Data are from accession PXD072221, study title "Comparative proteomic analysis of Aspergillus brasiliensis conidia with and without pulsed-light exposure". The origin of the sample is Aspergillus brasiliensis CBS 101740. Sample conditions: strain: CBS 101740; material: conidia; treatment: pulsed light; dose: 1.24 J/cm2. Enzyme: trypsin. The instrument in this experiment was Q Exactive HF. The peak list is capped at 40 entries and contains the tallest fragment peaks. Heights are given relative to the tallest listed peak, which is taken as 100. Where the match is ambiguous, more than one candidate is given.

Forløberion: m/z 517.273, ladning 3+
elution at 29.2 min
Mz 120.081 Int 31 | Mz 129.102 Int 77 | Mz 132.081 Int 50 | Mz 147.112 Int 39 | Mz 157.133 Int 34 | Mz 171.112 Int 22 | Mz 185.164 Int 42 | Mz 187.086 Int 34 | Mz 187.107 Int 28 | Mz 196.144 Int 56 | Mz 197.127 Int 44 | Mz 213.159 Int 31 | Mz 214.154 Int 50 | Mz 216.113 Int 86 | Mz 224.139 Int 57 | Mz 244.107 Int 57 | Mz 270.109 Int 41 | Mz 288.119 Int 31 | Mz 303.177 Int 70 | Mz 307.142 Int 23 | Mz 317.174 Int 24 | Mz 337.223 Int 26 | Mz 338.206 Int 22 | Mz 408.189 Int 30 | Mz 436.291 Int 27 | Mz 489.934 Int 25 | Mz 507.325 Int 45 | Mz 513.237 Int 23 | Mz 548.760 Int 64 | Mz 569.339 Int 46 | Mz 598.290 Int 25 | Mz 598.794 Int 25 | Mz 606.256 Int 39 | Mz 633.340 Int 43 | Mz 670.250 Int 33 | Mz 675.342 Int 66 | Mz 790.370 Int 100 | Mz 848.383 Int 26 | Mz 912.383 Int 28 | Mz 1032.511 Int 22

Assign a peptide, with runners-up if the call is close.
QLIVALNKM[Oxidation]DTC[Carbamidomethyl]K
Match confidence: 0.99

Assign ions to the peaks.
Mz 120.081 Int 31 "unassigned" | Mz 129.102 Int 77 "y1-H2O" | Mz 132.081 Int 50 "unassigned" | Mz 147.112 Int 39 "y1" | Mz 157.133 Int 34 "unassigned" | Mz 171.112 Int 22 "unassigned" | Mz 185.164 Int 42 "unassigned" | Mz 187.086 Int 34 "unassigned" | Mz 187.107 Int 28 "unassigned" | Mz 196.144 Int 56 "unassigned" | Mz 197.127 Int 44 "unassigned" | Mz 213.159 Int 31 "unassigned" | Mz 214.154 Int 50 "a2" | Mz 216.113 Int 86 "unassigned" | Mz 224.139 Int 57 "b2-H2O" | Mz 244.107 Int 57 "unassigned" | Mz 270.109 Int 41 "unassigned" | Mz 288.119 Int 31 "unassigned" | Mz 303.177 Int 70 "unassigned" | Mz 307.142 Int 23 "y2" | Mz 317.174 Int 24 "unassigned" | Mz 337.223 Int 26 "b3-H2O" | Mz 338.206 Int 22 "b3-NH3" | Mz 408.189 Int 30 "y3" | Mz 436.291 Int 27 "b4-H2O" | Mz 489.934 Int 25 "unassigned" | Mz 507.325 Int 45 "b5-H2O" | Mz 513.237 Int 23 "y8++" | Mz 548.760 Int 64 "y9++" | Mz 569.339 Int 46 "unassigned" | Mz 598.290 Int 25 "y10++" | Mz 598.794 Int 25 "y10++ 13C" | Mz 606.256 Int 39 "y5-CH4SO" | Mz 633.340 Int 43 "unassigned" | Mz 670.250 Int 33 "y5" | Mz 675.342 Int 66 "unassigned" | Mz 790.370 Int 100 "unassigned" | Mz 848.383 Int 26 "y7-CH4SO" | Mz 912.383 Int 28 "y7" | Mz 1032.511 Int 22 "y9-CH4SO"

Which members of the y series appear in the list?
y1, y2, y3, y5, y7, y8, y9 and y10.

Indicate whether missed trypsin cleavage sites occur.
The peptide has 1, after K8.

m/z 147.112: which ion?
The m/z 147.112 peak is y1, meaning the last residue (K), charge 1+.

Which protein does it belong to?
Elongation factor 1-alpha (ASPBRDRAFT_180763, A0A1L9UG37), residues 148 to 160.